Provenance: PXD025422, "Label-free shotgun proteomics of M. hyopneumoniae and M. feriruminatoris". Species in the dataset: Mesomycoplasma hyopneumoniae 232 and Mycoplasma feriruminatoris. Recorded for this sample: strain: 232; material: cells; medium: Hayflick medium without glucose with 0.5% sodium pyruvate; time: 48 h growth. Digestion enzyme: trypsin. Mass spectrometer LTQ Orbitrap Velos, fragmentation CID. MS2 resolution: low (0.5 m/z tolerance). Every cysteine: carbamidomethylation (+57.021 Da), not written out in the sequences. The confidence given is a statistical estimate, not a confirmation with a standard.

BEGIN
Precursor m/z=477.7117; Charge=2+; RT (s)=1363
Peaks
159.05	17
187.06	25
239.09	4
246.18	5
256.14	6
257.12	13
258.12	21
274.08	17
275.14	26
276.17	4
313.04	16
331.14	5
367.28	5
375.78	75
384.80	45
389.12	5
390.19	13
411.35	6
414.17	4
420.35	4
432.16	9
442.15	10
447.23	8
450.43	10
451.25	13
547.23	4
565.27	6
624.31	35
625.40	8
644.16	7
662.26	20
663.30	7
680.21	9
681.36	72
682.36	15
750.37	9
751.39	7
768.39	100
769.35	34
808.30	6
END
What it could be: {"DASGFSDQK": "secure, 99%"}
Formula: C39H59N11O17
Monoisotopic mass: 953.4090 Da
Taxon: Mesomycoplasma hyopneumoniae
Order not shown by the fragments: none
Matched peaks: a_2 at 159.05; b_2 at 187.06; y_4++ at 239.09; a_3 at 246.18; b_3-H2O at 256.14; y_2-H2O at 257.12; y_2-NH3 at 258.12; b_3 at 274.08; y_2 at 275.14; b_4-H2O or y_5++ at 313.04; b_4 at 331.14; y_7-H2O++ at 375.78; y_7++ at 384.80; y_3 at 390.19; y_8++ at 420.35; b_6-H2O at 547.23; b_6 at 565.27; y_5 at 624.31; y_5 isotope at 625.40; b_7-H2O at 662.26; b_7 at 680.21; y_6 at 681.36; y_6 isotope at 682.36; y_7-H2O at 750.37; y_7 at 768.39; y_7 isotope at 769.35; b_8 at 808.30